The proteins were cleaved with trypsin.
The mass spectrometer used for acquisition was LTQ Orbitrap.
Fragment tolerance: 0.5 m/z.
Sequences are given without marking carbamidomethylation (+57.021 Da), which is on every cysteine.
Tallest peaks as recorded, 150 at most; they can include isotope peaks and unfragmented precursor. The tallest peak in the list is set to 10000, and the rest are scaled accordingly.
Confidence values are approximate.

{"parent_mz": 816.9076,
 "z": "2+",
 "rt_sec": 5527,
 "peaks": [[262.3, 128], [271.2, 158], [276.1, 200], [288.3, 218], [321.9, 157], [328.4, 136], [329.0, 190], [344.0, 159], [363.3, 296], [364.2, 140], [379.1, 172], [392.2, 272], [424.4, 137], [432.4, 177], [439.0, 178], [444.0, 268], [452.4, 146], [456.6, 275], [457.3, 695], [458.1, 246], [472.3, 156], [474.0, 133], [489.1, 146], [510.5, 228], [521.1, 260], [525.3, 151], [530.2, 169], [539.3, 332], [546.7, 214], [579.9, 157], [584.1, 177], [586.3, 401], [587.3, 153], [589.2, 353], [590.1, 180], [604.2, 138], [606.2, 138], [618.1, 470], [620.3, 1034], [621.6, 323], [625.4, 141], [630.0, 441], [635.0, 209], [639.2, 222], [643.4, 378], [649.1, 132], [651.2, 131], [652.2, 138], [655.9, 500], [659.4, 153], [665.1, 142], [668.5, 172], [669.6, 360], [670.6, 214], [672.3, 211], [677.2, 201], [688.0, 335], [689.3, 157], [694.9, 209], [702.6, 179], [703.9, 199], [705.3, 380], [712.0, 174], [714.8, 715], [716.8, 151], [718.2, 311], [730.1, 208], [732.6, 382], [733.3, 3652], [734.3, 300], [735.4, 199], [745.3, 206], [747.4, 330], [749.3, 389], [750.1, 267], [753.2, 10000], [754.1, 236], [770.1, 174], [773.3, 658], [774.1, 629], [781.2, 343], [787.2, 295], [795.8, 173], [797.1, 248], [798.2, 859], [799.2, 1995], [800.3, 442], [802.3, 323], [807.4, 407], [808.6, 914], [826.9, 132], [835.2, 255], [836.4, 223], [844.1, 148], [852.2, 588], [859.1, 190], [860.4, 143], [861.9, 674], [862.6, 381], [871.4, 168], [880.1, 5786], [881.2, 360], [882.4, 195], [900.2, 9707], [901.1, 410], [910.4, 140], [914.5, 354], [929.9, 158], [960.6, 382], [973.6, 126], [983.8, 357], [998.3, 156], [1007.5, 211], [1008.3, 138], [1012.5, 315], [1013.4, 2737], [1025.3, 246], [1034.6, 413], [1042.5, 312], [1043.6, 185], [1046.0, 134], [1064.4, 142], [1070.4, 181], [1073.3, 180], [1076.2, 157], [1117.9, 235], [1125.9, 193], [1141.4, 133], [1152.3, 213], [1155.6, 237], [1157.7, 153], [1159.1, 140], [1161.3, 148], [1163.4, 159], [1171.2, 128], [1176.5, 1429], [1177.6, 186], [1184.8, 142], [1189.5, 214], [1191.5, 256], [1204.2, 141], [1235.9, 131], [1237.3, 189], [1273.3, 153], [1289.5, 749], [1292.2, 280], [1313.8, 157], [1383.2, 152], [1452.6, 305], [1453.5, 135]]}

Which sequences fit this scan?
DEVLYLFPSDLCR[+6.0201]
Reliability: 99%

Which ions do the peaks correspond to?
753.2	y6
900.2	y7
1013.4	y8
1176.5	y9
1289.5	y10
457.3	b4
620.3	b5
733.3	b6
880.1	b7
1452.6	b12
639.2	y5-NH3
734.3	b6+i
754.1	y6+i
881.2	b7+i
901.1	y7+i
1177.6	y9+i
1453.5	b12+i

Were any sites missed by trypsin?
There are none.

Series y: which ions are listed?
y6, y7, y8, y9 and y10.

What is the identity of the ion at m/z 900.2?
What appears at m/z 900.2 is y7, namely the last 7 residues (FPSDLCR), charge 1+.

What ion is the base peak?
m/z 753.2 is due to y6, that is, the last 6 residues (PSDLCR), charge 1+.